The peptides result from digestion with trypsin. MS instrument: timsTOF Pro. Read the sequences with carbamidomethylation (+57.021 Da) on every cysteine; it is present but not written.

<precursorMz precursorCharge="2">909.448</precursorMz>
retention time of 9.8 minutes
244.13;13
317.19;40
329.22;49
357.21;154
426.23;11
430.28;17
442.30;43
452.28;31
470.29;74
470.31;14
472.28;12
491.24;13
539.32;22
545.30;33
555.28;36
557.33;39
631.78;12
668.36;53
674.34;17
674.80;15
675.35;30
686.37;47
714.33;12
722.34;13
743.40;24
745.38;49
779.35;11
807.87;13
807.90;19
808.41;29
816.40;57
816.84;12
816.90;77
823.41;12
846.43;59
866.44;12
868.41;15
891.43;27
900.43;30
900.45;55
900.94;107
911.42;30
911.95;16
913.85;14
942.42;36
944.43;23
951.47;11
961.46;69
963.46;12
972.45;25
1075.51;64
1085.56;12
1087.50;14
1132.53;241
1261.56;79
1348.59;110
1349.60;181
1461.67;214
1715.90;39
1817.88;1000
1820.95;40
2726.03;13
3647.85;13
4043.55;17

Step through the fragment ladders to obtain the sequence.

The uncharged mass of the precursor at m/z 909.448 (2+) is 1816.881 Da.

Series: y; read from: C-terminus; start: water plus a proton (19.018):
y 317.19: +298.17 = a stretch of undetermined residues
y 430.28: +113.09 = L/I
y 545.30: +115.02 = D
y 674.34: +129.04 = E
y 745.38: +71.04 = A
y 846.43: +101.05 = T
y 961.46: +115.03 = D
y 1075.51: +114.05 = N
y 1132.53: +57.02 = G
y 1261.56: +129.03 = E
y 1348.59: +87.03 = S
y 1461.67: +113.08 = L/I
From the end of the y ladder to the whole peptide (MH+): 356.22 = a stretch of undetermined residues

The b ladder begins at 1.007 (a proton) and is read from the N-terminus:
b 244.13: +243.12 = possibly D + K, or R + S (order not shown)
b 357.21: +113.08 = L/I
b 470.29: +113.08 = L/I
b 557.33: +87.04 = S
b 686.37: +129.04 = E
b 743.40: +57.03 = G

Result: (243.12 Da)LLSEGNDTAEDL(298.17 Da), incomplete where a mass is shown. L stands for leucine or isoleucine, which have the same mass.

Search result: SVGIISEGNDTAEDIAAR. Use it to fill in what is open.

SVG accounts for the 243.12 gap (calc. 243.122).
AAR accounts for the 298.17 gap (calc. 298.175).
The whole peptide comes to 1816.880 Da, against 1816.881 measured.

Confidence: confident
Fragment ions:
244.13 b3
317.19 y3
329.22 a4
357.21 b4
430.28 y4
442.30 a5
452.28 b5-H2O
470.29 b5
539.32 b6-H2O
545.30 y5
557.33 b6
668.36 b7-H2O
674.34 y6
674.80 y13++
686.37 b7
722.34 y14-H2O++
743.40 b8
745.38 y7
807.87 y16-NH3++
816.40 y16++
816.90 y16++ isotope
846.43 y8
900.45 precursor-H2O++
900.94 precursor-NH3++
944.43 y9-NH3
961.46 y9
972.45 b10
1075.51 y10
1132.53 y11
1261.56 y12
1348.59 y13
1349.60 y13 isotope
1461.67 y14
1817.88 precursor